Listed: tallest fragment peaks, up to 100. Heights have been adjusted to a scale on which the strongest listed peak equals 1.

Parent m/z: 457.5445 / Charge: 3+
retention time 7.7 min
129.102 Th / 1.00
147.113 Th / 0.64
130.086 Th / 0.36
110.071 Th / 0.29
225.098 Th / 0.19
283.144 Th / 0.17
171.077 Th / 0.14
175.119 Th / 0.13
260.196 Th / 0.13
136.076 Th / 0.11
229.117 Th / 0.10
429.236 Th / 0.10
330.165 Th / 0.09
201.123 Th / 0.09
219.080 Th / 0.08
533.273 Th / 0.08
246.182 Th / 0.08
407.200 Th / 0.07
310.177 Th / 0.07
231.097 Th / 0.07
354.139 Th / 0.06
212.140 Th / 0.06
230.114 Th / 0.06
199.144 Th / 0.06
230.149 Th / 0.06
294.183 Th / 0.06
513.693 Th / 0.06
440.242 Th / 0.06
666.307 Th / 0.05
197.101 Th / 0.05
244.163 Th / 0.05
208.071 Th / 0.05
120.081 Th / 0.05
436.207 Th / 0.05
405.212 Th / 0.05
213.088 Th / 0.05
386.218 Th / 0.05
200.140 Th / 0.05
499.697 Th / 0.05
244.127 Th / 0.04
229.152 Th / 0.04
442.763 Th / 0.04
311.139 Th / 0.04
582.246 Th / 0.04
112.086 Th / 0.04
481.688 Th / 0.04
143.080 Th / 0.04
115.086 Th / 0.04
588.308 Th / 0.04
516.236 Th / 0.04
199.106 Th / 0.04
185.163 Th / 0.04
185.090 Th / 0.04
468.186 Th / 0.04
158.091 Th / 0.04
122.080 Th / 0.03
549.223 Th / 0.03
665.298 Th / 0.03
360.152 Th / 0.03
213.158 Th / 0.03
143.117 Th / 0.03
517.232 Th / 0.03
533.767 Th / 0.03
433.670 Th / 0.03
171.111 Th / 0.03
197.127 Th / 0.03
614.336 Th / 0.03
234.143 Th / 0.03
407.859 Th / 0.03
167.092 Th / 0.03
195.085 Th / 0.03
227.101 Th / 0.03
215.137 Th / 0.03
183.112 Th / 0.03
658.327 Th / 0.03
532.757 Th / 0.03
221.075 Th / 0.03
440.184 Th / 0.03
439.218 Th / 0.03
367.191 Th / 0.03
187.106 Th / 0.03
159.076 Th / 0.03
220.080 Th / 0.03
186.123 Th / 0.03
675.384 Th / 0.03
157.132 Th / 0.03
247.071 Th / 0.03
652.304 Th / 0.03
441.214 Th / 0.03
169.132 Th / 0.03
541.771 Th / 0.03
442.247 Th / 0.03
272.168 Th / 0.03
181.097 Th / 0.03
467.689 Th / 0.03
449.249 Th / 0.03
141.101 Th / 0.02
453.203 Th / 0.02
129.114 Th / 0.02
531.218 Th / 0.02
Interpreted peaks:
- imm H, 110.071
- y1-H2O+, 129.102
- y1-NH3+, 130.086
- y1+, 147.113
- a2+, 197.101
- b2+, 225.098
- y2-NH3+, 229.152
- y2+, 246.182
- b3+, 354.139
- b6++, 360.152
- b7++, 433.670
- precursor-CH4SO+++, 436.207
- b4+, 453.203
- b8++, 513.693
- b5+, 582.246
- y5-CH4SO+, 588.308
- y5+, 652.304
Putative peptide: SHEVEHM(+15.99)C(+57.02)VVK, high, 99%
Modified residues: oxidation on M7 and carbamidomethylation on C8
Chemical formula: C56H91N17O19S2
Calculated mass: 1369.6119 Da
Precursor mass error: -0.1 ppm
Share of listed intensity explained: 44%
Backbone bonds with an ion: 9 of 10
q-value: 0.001
Precursor neutral mass: 1369.612 Da
Order taken from the database: S1-H2

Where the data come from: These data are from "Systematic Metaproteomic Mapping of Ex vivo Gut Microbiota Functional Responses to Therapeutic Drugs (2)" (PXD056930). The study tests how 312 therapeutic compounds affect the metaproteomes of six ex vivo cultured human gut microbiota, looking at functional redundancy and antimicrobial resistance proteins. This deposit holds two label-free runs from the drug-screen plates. Conditions of this sample: organism: human gut metagenome; material: feces (ex vivo cultured gut microbiota). For digestion, trypsin was used. Setup: Orbitrap Exploris 480, HCD.